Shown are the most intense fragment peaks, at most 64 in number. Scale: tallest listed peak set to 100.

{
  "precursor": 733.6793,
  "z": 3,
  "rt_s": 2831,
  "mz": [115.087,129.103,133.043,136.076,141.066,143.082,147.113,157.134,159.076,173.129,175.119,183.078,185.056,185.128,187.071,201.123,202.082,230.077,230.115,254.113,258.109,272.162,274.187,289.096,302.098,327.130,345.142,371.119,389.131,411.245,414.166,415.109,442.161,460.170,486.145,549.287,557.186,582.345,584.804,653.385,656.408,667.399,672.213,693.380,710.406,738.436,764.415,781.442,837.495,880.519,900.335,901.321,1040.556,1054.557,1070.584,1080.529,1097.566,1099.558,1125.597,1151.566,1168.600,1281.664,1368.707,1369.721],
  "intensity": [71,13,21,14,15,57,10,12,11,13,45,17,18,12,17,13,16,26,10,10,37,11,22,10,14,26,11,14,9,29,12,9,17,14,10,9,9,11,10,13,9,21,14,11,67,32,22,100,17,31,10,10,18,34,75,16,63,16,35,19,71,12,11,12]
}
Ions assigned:
175.119  y1
274.187  y2
411.245  y3
582.345  y4
653.385  y5
710.406  y6
781.442  y7
880.519  y8
1040.556  y9
1097.566  y10
549.287  y10(2+)
1168.600  y11
584.804  y11(2+)
1368.707  y13
143.082  b2
258.109  b3
693.380  y6-NH3
764.415  y7-NH3
1080.529  y10-NH3
1151.566  y11-NH3
442.161  b5-NH3
557.186  b6-NH3
672.213  b7-NH3
900.335  b10-H2O
901.321  b10-NH3
115.087  a2
230.115  a3
141.066  internal AS-H2O
157.134  internal IA-CO
159.076  internal AS
173.129  internal SI-CO
185.128  internal IA
187.071  internal AD
201.123  internal SI
202.082  internal NS
230.077  internal DN
272.162  internal ASI
289.096  internal AGC(cam)
302.098  internal DDA
345.142  internal DAAS
389.131  internal SDDA
133.043  C(cam) immonium
1369.721  y13 iso1
Peptide matches:
1. AADNSDDAASIAGC(cam)VAGAK(carb)HVR 90%
Mods: carbamidomethylation on C14 and carbamylation on K19 | Chemical formula: C87H143N31O34S | Calculated monoisotopic mass: 2198.0134 Da | Precursor mass error: +1.2 ppm | Intensity explained: 71% | Bonds covered: 14 of 21 | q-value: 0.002 | Order not fixed by the main ion series: N4-A9, S10-I11

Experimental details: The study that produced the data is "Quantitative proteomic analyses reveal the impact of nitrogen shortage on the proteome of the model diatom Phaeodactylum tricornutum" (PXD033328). The sample was taken from Phaeodactylum tricornutum. Conditions of this sample: strain: Pt1 CCMP2561; material: cells; time: 7 days. Digest: trypsin. Instrument: Q Exactive HF; fragmentation: HCD.